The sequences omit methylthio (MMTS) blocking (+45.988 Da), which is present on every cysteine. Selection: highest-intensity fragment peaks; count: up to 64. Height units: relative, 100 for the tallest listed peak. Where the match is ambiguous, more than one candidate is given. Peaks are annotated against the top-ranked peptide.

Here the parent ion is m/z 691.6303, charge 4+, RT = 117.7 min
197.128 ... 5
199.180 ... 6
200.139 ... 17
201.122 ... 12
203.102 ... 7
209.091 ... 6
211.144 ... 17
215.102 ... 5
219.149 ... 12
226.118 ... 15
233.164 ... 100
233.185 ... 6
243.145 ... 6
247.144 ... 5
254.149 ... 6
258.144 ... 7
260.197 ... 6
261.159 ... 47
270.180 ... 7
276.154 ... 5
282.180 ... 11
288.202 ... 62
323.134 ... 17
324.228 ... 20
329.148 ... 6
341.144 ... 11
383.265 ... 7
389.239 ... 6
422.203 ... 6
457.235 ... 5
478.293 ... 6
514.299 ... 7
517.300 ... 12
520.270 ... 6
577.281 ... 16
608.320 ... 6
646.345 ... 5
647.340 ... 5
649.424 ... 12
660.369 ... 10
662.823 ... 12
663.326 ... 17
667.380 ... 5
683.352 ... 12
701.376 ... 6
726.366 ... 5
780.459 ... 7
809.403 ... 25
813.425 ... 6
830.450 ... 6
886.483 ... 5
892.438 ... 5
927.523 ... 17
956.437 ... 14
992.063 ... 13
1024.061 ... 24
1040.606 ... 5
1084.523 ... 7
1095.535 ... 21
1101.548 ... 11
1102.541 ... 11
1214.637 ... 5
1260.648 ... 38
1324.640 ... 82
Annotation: 200.139 (internal-AK), 201.122 (internal-VT), 211.144 (internal-PI), 215.102 (internal-VD), 219.149 (internal-FV-CO), 233.164 (a2), 243.145 (b2-H2O), 247.144 (internal-FV), 258.144 (y2-H2O), 261.159 (b2), 276.154 (y2), 324.228 (internal-PII), 389.239 (y3), 517.300 (y4), 646.345 (y5), 662.823 (y11++), 663.326 (y11++ M+1), 809.403 (y6), 892.438 (y7-CH4SO), 927.523 (b8), 956.437 (y7), 992.063 (y18-CH4SO++), 1024.061 (y18++), 1040.606 (b9), 1260.648 (y11-CH4SO), 1324.640 (y11)
Proposed sequence: IFVDNKPIIVTAKPSALM[Oxidation]YEQLEK
Conf.: 90%
Molecular formula: C127H207N29O37S | Calculated monoisotopic mass: 2762.4928 Da | Cleavages seen: 11 of 23 | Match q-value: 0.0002 | Taxon: Saccharomyces cerevisiae | Measured neutral mass: 2762.492 Da | Order not shown by the fragments: I1-F2, V3-K6, P7-I8, V10-K13, P14-L17, E23-K24

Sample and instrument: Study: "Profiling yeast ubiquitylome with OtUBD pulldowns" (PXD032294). This sample is of Saccharomyces cerevisiae origin. Proteins were digested with trypsin. Mass spectrometer used: Q Exactive.